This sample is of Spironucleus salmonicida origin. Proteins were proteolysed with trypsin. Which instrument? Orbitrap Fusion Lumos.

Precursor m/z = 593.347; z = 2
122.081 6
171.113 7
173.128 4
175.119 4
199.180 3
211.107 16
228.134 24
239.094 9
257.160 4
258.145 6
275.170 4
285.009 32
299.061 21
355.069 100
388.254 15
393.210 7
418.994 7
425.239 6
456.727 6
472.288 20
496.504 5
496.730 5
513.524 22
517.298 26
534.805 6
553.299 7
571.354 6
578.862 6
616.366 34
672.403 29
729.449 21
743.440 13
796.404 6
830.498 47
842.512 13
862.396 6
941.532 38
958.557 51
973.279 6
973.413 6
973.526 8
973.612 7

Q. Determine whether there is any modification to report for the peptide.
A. No reportable modification.

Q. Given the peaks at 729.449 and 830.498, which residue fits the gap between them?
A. The spacing of 101.049 matches threonine (T), whose residue mass is 101.048.

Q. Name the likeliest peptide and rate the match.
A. VQQTLVEIQK, probability 0.99

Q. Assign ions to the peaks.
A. y2 = 275.170, y3 = 388.254, y4 = 517.298, y5 = 616.366, y6 = 729.449, y7 = 830.498, y8 = 958.557, b2 = 228.134, y2-H2O = 257.160, y2-NH3 = 258.145, y8-NH3 = 941.532, y9-H2O++ = 534.805, b2-NH3 = 211.107, b5-NH3 = 553.299

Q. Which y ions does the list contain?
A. y2, y3, y4, y5, y6, y7 and y8.

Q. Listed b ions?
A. b2.

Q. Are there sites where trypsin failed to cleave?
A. Count: 0.

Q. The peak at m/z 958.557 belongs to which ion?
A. The peak at m/z 958.557 is assigned to y8, which represents the last 8 residues (QTLVEIQK), charge 1+.